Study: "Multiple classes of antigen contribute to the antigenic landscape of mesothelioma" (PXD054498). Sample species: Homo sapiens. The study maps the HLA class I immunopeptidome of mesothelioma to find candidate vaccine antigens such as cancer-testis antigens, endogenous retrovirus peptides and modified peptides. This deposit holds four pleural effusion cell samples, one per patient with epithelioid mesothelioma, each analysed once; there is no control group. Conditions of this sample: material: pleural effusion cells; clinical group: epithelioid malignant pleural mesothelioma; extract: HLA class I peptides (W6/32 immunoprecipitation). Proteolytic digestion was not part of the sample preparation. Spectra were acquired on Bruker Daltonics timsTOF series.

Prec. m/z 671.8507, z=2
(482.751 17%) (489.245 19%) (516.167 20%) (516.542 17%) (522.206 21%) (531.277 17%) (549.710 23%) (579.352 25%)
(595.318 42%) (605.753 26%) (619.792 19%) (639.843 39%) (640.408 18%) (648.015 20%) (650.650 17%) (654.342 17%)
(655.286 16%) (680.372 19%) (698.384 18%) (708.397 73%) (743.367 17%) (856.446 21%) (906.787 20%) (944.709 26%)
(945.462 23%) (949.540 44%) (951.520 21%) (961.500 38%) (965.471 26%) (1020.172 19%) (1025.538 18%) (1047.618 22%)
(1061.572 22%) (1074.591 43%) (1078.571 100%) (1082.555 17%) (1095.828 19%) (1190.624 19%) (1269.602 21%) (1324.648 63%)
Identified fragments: y5 = 595.32 | y6 = 708.40 | y8 = 949.54 | y9 = 1078.57 | b4 = 522.21 | b8 = 961.50 | b9 = 1074.59 | y9-NH3 = 1061.57 | y9-NH3++ = 531.28
Putative peptide: YTEQLLRGLSY - confident
Explained intensity: 37%
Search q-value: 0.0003
Protein match: Mitogen-activated protein kinase kinase kinase 1 (MAP3K1, Q13233)
Location: 1349-1359
Neutral mass: 1341.687 Da